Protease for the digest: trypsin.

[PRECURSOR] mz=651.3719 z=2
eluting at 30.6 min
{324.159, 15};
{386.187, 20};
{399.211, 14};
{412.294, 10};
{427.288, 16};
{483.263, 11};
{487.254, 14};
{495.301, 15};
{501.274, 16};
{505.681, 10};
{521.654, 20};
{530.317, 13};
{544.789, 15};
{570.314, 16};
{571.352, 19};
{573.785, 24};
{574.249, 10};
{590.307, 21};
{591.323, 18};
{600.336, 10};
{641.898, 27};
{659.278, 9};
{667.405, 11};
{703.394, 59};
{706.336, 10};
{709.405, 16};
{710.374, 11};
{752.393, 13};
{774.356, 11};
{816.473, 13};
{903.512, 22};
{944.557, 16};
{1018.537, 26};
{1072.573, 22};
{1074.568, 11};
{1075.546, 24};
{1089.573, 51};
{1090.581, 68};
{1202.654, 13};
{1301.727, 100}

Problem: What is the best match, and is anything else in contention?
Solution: VIADSIINLSEK - high

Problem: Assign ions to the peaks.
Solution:
- 1301.727: prec
- 1090.581: y10 M+1
- 703.394: y6
- 1089.573: y10
- 1018.537: y9
- 903.512: y8
- 590.307: y5
- 1202.654: y11
- 816.473: y7